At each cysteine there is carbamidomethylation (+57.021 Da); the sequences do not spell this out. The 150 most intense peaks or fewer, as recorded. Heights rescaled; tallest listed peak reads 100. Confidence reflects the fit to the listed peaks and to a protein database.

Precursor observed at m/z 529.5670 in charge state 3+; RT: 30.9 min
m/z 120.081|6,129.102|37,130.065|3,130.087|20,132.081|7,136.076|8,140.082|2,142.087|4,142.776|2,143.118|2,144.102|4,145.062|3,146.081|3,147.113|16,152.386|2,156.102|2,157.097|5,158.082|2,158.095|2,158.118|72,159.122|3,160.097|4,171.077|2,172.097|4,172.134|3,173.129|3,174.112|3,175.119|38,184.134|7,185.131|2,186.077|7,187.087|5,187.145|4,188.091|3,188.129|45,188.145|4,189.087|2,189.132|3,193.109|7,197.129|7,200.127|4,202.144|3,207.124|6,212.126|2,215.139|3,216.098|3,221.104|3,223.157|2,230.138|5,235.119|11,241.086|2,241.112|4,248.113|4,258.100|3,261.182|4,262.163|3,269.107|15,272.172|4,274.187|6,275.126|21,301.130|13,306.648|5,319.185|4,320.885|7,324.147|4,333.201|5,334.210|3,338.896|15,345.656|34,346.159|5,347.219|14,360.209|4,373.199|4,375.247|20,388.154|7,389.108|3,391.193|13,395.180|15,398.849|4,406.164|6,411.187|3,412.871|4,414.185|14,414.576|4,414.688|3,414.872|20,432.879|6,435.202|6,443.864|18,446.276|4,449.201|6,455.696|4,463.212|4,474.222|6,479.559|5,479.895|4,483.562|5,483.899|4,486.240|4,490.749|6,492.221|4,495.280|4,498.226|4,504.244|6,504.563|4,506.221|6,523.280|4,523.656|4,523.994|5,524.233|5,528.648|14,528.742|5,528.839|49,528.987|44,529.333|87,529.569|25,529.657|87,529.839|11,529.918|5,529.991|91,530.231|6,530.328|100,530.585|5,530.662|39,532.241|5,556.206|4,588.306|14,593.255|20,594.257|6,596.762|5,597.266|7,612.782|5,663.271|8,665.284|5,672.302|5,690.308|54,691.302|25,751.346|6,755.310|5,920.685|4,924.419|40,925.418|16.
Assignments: y1+ +R at 175.119, y3+ +SE at 391.193, y4+ +D at 506.221, y5+ +S at 593.255, y6+ +P at 690.308, y6++ at 345.656, y7++ +H at 414.185, y8+ +P at 924.419, y10++ +HM at 596.762, y11++ +H at 665.284, y11+++ at 443.864, b3+ +AWH at 395.180, b4+ +H at 532.241, b7++ +MPH at 449.201, y1-NH3+ at 158.095, y6-H2O+ at 672.302, b3-H2O++ at 189.087, a4+ at 504.244, parent+++ at 529.569, internal-HHM at 406.164, internal-MPHP at 463.212, y6++ M+1 at 346.159, y7++ M+1 at 414.688, y5+ M+1 at 594.257, y10++ M+1 at 597.266, y8+ M+1 at 925.418
Best hit: AWHHMPHPSDSER
Confidence: 0.99
Not ruled out: none in contention
Elemental formula: C68H95N23O20S
Precursor error: -3.3 ppm
Explained intensity: 22%
Bond coverage: 10 of 12

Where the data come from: This one is from Homo sapiens. The sample: run type: fraction series; strain: HEK293; material: cells; dose: 250 µg peptide; fraction: 05. The data were collected using HCD fragmentation.